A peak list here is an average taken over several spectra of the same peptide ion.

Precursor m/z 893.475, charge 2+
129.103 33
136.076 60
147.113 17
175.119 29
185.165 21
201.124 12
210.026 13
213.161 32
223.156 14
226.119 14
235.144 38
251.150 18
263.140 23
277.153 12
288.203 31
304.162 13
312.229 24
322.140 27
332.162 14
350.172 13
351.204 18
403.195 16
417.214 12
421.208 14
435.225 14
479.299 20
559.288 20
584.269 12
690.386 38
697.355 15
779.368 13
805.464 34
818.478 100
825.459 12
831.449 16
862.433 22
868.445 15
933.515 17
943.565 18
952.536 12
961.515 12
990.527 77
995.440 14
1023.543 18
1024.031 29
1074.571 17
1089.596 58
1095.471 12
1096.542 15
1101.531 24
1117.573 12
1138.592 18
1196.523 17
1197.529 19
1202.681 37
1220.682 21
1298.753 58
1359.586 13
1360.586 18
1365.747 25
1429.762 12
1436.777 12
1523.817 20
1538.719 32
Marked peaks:
147.113 → y1 +K
479.299 → y4 +FGK
818.478 → y7 +PLE
933.515 → y8 +D
990.527 → y9 +G
1089.596 → y10 +V
1202.681 → y11 +L
1365.747 → y12 +Y
1436.777 → y13 +A
1523.817 → y14 +S
263.140 → b2 +YV
350.172 → b3 +S
421.208 → b4 +A
584.269 → b5 +Y
697.355 → b6 +L
129.103 → y1-H2O
332.162 → b3-H2O
403.195 → b4-H2O
235.144 → a2
322.140 → int SAY
435.225 → int SAYL
136.076 → imm. Y
Top hit: YVSAYLVGDPLEFGKK
Conf.: 0.99
Intensity explained: 45%; Backbone bonds with an ion: 10 of 15; Protein: ABC transporter periplasmic-binding protein YphF (yphF, P77269); Residues: 130-145; Organism: Escherichia coli; Order not shown by the fragments: Y1-V2, P10-E12, F13-K15

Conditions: Biological source: Escherichia coli. Method used for fragmentation: HCD.